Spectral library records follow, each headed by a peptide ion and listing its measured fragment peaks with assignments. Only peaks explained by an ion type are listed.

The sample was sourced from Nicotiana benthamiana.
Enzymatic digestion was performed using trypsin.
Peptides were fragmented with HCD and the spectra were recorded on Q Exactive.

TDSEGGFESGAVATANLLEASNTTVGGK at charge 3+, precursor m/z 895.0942
173.0913:0.10 (int(AT))
217.0817:0.20 (b2)
228.1340:0.10 (int(NL))
261.1555:0.47 (y3)
287.1350:0.13 (int(TAN))
360.2239:0.20 (y4)
415.1482:0.12 (b4-H2O)
461.2733:0.15 (y5)
562.3221:0.11 (y6)
676.3627:0.22 (y7)
694.2703:0.13 (b7)
763.3932:0.49 (y8)
823.3133:0.12 (b8)
834.4300:0.65 (y9)
945.4598:0.13 (y10-H2O)
946.4587:0.13 (y10-H2O isotope)
963.4716:1.00 (y10)
1020.3967:0.13 (b11-H2O)
1038.3975:0.28 (b11)
1076.5576:0.80 (y11)
1137.4697:0.20 (b12)
1189.6411:0.11 (y12)
1208.5138:0.14 (b13)
1303.6884:0.19 (y13)
Probability: 0.99